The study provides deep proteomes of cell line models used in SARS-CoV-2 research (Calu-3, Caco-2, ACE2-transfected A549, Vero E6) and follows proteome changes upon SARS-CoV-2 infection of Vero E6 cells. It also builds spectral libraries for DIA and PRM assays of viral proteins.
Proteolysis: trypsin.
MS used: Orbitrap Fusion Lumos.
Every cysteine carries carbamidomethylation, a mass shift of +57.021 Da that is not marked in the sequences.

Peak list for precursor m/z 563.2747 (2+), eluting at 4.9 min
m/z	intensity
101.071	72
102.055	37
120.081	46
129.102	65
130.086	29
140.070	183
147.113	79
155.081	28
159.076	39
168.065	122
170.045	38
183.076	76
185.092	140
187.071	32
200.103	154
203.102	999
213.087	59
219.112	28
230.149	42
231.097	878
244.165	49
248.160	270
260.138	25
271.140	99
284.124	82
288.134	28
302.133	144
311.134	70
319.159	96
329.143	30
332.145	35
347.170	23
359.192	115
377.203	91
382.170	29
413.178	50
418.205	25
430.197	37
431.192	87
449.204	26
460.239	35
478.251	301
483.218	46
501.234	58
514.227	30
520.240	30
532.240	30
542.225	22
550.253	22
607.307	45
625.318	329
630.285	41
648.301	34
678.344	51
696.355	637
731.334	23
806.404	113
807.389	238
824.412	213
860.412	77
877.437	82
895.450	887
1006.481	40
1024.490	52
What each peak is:
| m/z | ion |
|---|---|
| 147.113 | y1 |
| 248.160 | y2 |
| 377.203 | y3 |
| 478.251 | y4 |
| 625.318 | y5 |
| 696.355 | y6 |
| 824.412 | y7 |
| 895.450 | y8 |
| 1024.490 | y9 |
| 231.097 | b2 |
| 302.133 | b3 |
| 430.197 | b4 |
| 501.234 | b5 |
| 648.301 | b6 |
| 129.102 | y1-H2O |
| 130.086 | y1-NH3 |
| 230.149 | y2-H2O |
| 359.192 | y3-H2O |
| 460.239 | y4-H2O |
| 607.307 | y5-H2O |
| 678.344 | y6-H2O |
| 806.404 | y7-H2O |
| 807.389 | y7-NH3 |
| 877.437 | y8-H2O |
| 1006.481 | y9-H2O |
| 213.087 | b2-H2O |
| 284.124 | b3-H2O |
| 483.218 | b5-H2O |
| 630.285 | b6-H2O |
| 731.334 | b7-H2O |
| 203.102 | a2 |
| 200.103 | internal-AQ |
| 219.112 | internal-AF |
| 271.140 | internal-AQA |
| 311.134 | internal-EAQ-H2O |
| 329.143 | internal-EAQ |
| 332.145 | internal-TET |
| 347.170 | internal-QAF |
| 418.205 | internal-AQAF |
| 449.204 | internal-AFTE |
| 101.071 | imm Q |
| 102.055 | imm E |
| 120.081 | imm F |
Possible peptides: {"TEAQAFTETK": "confident, 99%"}
Modifications: none | Monoisotopic mass: 1124.5350 Da | Error: -0.1 ppm | Bonds covered: 9 of 9 | Neutral mass: 1124.535 Da